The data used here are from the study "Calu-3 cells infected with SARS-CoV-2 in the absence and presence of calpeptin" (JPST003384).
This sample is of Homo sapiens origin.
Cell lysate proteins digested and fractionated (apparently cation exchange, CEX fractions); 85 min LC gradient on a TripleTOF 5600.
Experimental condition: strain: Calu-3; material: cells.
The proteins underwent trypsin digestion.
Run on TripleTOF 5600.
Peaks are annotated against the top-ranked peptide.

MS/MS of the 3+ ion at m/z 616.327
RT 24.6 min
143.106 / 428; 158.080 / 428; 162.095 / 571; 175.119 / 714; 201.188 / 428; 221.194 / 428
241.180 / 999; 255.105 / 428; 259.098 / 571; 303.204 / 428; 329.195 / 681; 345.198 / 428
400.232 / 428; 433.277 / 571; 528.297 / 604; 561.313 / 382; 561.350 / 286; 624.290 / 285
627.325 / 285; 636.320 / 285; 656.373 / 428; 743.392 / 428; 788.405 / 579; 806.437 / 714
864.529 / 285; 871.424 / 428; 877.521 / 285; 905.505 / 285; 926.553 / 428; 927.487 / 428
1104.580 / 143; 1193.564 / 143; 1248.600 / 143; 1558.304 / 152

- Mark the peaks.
  y1 175.12 | y3 329.20 | y4 400.23 | b1 433.28 | y5 528.30 | y8 743.39 | b5-H2O 788.41 | b5 806.44 | y9 871.42 | b6 905.51 | b8 1104.58

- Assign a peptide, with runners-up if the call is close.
  (itraq8)-QQGTSVAQSGAQAPGR
Confidence: 0.99
Other contenders: none

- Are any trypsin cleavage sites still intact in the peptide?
  The peptide contains none.

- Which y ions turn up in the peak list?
  y1, y3, y4, y5, y8 and y9.

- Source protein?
  DNA-binding protein REPIN1 (REPIN1, Q9BWE0), residues 40 to 55.